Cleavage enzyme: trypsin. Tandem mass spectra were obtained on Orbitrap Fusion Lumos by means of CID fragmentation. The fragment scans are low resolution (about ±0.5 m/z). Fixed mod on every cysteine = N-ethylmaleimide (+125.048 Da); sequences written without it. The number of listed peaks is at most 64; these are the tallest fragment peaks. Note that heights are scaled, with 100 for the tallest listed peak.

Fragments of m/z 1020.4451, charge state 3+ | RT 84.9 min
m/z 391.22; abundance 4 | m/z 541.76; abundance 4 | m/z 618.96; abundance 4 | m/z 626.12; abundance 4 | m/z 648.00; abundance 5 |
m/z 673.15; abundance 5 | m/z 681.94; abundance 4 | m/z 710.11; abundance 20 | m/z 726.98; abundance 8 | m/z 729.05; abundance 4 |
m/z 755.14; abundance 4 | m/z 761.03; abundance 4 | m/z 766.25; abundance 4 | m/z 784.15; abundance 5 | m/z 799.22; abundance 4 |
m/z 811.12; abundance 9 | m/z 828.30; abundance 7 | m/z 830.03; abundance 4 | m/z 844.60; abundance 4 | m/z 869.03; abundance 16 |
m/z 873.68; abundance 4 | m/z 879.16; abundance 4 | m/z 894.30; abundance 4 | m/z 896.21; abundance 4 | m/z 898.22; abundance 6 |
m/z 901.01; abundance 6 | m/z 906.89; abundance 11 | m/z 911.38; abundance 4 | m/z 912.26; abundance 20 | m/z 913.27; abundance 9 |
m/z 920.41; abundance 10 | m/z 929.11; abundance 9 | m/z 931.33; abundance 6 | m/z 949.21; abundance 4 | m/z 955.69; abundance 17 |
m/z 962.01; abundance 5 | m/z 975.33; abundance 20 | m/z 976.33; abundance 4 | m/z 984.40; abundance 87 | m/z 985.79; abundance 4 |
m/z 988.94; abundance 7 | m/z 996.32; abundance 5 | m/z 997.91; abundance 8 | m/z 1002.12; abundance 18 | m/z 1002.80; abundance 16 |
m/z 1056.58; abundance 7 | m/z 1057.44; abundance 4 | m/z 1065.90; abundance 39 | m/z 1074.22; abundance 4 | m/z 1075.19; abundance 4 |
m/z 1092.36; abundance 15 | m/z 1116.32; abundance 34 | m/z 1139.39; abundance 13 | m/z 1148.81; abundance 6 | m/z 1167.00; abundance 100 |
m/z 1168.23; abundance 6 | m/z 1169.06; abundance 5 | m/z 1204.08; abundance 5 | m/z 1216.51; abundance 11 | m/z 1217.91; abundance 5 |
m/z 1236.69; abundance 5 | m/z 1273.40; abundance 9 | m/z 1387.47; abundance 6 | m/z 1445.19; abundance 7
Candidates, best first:
1) GLDCNVTTYGSSPDYDYSAANVLHDEK (prob. 99%)
PTMs: only the fixed ones
Formula: C131H191N33O50S
Theoretical neutral mass: 3058.3138 Da
Cleavages seen: 13 of 26
Observed mass: 3058.313 Da
Marked peaks:
391.22 y3
710.11 b6-NH3
811.12 b7-NH3 or y14-H2O^2
828.30 b7
869.03 y15^2
912.26 y16^2 or b8-NH3
929.11 b8
955.69 y17^2
975.33 y18-H2O^2
984.40 y18^2
988.94 b17^2
996.32 y9
1065.90 y19^2
1074.22 b9-H2O
1092.36 b9
1116.32 y20^2
1167.00 y21^2
1216.51 y22^2
1273.40 y23^2
1387.47 y24^2
1445.19 y25^2